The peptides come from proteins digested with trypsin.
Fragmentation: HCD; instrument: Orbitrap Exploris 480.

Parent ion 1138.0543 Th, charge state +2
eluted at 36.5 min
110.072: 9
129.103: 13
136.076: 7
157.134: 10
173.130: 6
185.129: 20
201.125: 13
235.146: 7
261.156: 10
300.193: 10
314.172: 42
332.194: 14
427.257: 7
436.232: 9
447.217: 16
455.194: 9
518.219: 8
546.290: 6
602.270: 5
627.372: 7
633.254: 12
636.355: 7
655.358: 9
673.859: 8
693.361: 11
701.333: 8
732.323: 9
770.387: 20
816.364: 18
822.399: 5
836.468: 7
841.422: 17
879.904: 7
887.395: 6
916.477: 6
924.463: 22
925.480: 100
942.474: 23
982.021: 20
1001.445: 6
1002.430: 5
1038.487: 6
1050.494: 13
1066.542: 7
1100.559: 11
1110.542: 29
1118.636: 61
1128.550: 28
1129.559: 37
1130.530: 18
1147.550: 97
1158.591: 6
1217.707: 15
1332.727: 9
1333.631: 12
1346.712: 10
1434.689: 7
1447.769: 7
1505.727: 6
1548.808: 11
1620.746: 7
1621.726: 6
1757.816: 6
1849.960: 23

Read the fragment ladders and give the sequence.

The 2+ precursor at m/z 1138.0543 corresponds to a neutral mass of 2274.094 Da.

y ions in order from the C-terminus, measured from water plus a proton (19.018):
y2 261.156: +242.138 = a gap that fits E + L/I, or K + N (order open)
y3 332.194: +71.038 = A
y4 447.217: +115.023 = D
y5 546.290: +99.073 = V
y6 693.361: +147.071 = F
y7 822.399: +129.038 = E
y9 1050.494: +228.095 = a gap that fits D + L/I, or E + V, or M + P, or N + N (order open)
y10 1147.550: +97.056 = P
y11 1333.631: +186.081 = W
y12 1434.689: +101.058 = T
y13 1505.727: +71.038 = A
y14 1620.746: +115.019 = D
y15 1757.816: +137.070 = H
Subtracting the last y ion from MH+: 517.29 = an unassigned stretch

b-ion series, N-terminus onward, starting at 1.007 (a proton):
b2 201.125: +200.118 = a gap that fits L/I + S, or T + V (order open)
b3 300.193: +99.068 = V
b? 655.358: +355.165 = an unassigned stretch
b? 770.387: +115.029 = D
b? 841.422: +71.035 = A
b? 942.474: +101.052 = T
b? 1128.550: +186.076 = W

b 300.193 plus y 1757.816 differs from the neutral mass plus two protons by 218.10 = a gap that fits A + F (order open)

Together the steps give <200.118>V<218.10>HDATWP<228.095>EFVDA<242.138>, with each open stretch written as its mass.

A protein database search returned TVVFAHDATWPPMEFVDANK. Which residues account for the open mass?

200.118 Da is TV, whose residues add up to 200.116.
218.10 Da is FA, whose residues add up to 218.106.
228.095 Da is PM, whose residues add up to 228.093.
242.138 Da is NK, whose residues add up to 242.138.
The peptide's calculated mass is 2274.078 Da.

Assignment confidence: 99%
Labelled peaks:
1147.550: y10
1129.559: b10 isotope
1110.542: b10-H2O
1128.550: b10
942.474: b9
924.463: b9-H2O
770.387: b7
1130.530: y10-NH3
841.422: b8
447.217: y4
332.194: y3
1050.494: y9
201.125: b2
129.103: y1-H2O
1333.631: y11
693.361: y6
1100.559: a10
261.156: y2
300.193: b3
655.358: b6
110.072: imm H
455.194: internal PPME
701.333: internal PPMEFV
1620.746: y14
1434.689: y12
1505.727: y13
173.130: a2
546.290: y5
1757.816: y15
602.270: internal PPMEF
822.399: y7
Likely also present: ALELPGFTDDVPGKTVTVGFGR (2+), giving b2 185.129, b3 314.172, b4 427.257, y4 436.232, y8 836.468, y11 1118.636, y12 1217.707, y13 1332.727, y14 1447.769, y15 1548.808, y18 1849.960